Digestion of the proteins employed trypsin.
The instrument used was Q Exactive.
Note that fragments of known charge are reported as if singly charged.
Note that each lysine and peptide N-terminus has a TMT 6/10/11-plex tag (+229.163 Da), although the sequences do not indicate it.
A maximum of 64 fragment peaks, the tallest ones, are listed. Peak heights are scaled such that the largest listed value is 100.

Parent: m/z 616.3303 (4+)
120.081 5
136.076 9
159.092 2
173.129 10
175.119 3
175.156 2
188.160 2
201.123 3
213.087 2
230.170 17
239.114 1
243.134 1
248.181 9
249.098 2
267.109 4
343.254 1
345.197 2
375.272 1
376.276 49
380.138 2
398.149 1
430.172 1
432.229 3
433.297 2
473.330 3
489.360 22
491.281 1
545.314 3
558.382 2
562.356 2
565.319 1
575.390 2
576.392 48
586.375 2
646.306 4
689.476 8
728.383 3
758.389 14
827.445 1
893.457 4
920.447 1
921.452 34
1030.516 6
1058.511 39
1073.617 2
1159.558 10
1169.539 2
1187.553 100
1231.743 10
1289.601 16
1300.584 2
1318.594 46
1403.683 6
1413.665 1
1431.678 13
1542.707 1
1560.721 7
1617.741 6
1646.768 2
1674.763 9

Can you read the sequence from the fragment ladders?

Precursor at m/z 616.3303 and 4+, hence neutral mass 2461.292 Da.

With water plus a proton (19.018) as the starting point, the y ladder from the C-terminus reads:
y1 376.276: +357.258 = K(+229.16)
y2 489.360: +113.084 = L/I
y3 576.392: +87.032 = S
y4 689.476: +113.084 = L/I
Last y ion to MH+: 1772.82 = a stretch that the mass alone does not identify

Reading the b ions from the N-terminus, with a proton (1.007) as the start:
b(n) 758.389: +757.382 = a stretch that the mass alone does not identify
b(n) 921.452: +163.063 = Y
b(n) 1058.511: +137.059 = H
b(n) 1187.553: +129.042 = E
b(n) 1318.594: +131.041 = M
b(n) 1431.678: +113.084 = L/I
b(n) 1560.721: +129.043 = E
b(n) 1617.741: +57.020 = G
b(n) 1674.763: +57.022 = G

Between the cleavages of b 1674.763 and y 689.476, by the precursor mass: 99.07 = V

Combined: [757.382 Da]YHEMLEGGVLSLK. These steps give only the mass of each gap. Read L as L or I.

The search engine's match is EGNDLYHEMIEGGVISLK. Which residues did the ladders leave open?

Gap 757.382 -> (tmt)-EGNDL (757.381)
Calculated mass 2461.293 Da; observed 2461.292 Da.

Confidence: confident
Assigned peaks:
376.28: y1
489.36: y2
576.39: y3
689.48: y4
758.39: b5
921.45: b6
1058.51: b7
1187.55: b8
1318.59: b9
1431.68: b10
1560.72: b11
1617.74: b12
1674.76: b13
558.38: y3-18
1169.54: b8-18
1300.58: b9-18
1413.67: b10-18
1542.71: b11-18
893.46: a6
1030.52: a7
1159.56: a8
1403.68: a10
1646.77: a13
173.13: IS-28 internal
201.12: IS internal
239.11: HE-28 internal
243.13: IE internal
249.10: HE-18 internal
267.11: HE internal
380.14: HEM-18 internal
398.15: HEM internal
430.17: YHE internal
136.08: immonium Y
230.17: intact tag